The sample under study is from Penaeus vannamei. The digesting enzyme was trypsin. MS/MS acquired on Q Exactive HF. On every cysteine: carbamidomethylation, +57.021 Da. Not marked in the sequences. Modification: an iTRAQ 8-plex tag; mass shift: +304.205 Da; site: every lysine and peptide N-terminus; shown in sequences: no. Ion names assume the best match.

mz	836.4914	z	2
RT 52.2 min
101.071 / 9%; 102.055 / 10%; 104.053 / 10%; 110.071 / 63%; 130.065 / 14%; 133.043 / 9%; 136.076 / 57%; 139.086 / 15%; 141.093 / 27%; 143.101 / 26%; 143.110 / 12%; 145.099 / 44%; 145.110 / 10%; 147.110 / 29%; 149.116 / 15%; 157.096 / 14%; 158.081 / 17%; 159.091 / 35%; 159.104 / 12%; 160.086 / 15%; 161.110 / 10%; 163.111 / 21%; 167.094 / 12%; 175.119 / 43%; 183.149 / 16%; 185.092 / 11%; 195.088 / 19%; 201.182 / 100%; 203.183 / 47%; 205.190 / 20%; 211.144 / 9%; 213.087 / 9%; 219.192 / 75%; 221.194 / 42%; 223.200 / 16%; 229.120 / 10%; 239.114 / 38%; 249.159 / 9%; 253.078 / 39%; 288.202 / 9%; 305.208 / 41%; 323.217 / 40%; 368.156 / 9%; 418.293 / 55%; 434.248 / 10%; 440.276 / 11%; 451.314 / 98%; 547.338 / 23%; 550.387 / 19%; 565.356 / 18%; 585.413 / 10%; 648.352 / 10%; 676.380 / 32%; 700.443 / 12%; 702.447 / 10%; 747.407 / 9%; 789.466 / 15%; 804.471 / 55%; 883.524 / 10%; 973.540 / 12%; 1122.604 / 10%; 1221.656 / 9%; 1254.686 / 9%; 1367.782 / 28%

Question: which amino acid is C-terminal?
Lysine, K.

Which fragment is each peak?
451.314 = y1 +K, 550.387 = y2 +V, 883.524 = y5 +TTM, 1254.686 = y8 +EEL, 418.293 = b1 +L, 547.338 = b2 +E, 676.380 = b3 +E, 789.466 = b4 +L, 1122.604 = b7 +TTM, 1221.656 = b8 +V, 973.540 = b6-H2O, 102.055 = imm(E), 104.053 = imm(M)

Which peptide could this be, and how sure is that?
LEELTTMVK (confident, 99%)

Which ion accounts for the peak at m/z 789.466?
The peak at m/z 789.466 is the ion b4, which here means the first 4 residues (LEEL), charge 1+.

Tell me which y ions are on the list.
y1, y2, y5 and y8.